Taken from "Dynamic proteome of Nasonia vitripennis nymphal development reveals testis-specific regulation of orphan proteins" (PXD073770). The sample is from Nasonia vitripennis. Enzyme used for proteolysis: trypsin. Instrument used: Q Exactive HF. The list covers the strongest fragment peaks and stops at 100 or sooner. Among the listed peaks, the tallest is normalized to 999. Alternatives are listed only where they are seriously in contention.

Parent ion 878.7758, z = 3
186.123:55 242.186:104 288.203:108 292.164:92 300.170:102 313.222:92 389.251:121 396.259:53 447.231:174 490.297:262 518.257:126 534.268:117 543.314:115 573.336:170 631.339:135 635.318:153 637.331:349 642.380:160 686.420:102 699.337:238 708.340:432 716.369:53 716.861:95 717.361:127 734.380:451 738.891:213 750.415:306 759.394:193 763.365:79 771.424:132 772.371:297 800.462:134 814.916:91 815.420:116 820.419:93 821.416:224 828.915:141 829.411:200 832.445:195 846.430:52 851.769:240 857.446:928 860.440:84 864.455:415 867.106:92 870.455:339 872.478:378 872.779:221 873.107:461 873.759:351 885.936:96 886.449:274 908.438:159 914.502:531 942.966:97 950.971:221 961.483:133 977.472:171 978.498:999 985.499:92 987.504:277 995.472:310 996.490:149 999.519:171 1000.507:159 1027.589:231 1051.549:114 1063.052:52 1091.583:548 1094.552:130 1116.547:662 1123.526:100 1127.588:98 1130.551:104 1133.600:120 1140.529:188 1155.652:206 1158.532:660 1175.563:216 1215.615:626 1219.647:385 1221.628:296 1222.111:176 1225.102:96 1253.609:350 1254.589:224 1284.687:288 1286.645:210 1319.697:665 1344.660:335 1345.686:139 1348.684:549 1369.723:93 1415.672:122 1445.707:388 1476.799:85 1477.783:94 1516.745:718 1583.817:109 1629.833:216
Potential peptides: {"KGGGFSTVSSSYKEQLNNLM(ox)TTLR": "confident"}
Modifications: oxidation on M20
Intensity explained: 59%
What each peak is:
* 978.498 = y8
* 857.446 = precursor-CH4SO^3
* 1158.532 = b12
* 1348.684 = y11
* 1091.583 = y9
* 914.502 = y8-CH4SO
* 873.107 = precursor-NH3^3
* 734.380 = b8
* 708.340 = b14^2
* 864.455 = y7
* 1219.647 = y10
* 1253.609 = y23^2
* 637.331 = y5
* 995.472 = b11
* 750.415 = y6
* 772.371 = b15^2
* 1284.687 = y11-CH4SO
* 490.297 = y4
* 699.337 = b14-H2O^2
* 1027.589 = y9-CH4SO
* 821.416 = b9
* 872.779 = precursor-H2O^3
* 950.971 = y16^2
* 738.891 = y12^2
* 1286.645 = b13
* 829.411 = b16^2 13C
* 1140.529 = b12-H2O
* 1222.111 = b23-NH3^2
* 447.231 = b5
* 977.472 = b11-H2O
* 573.336 = y5-CH4SO
* 1000.507 = y17^2
* 908.438 = b10
* 635.318 = b7
* 828.915 = b16^2
* 800.462 = y7-CH4SO
* 961.483 = y8-NH3
* 1094.552 = y19^2
* 717.361 = b8-NH3
* 1415.672 = b14
* 389.251 = y3
* 534.268 = b6
* 288.203 = y2
* 1130.551 = a12
* 686.420 = y6-CH4SO
* 300.170 = b4
* 1123.526 = b21^2
* 942.966 = b18^2
* 885.936 = b17^2
* 1225.102 = y22^2
* 820.419 = y13^2
* 292.164 = int YK
* 1476.799 = y12
* 763.365 = b15-H2O^2
* 186.123 = b2
* 716.369 = b8-H2O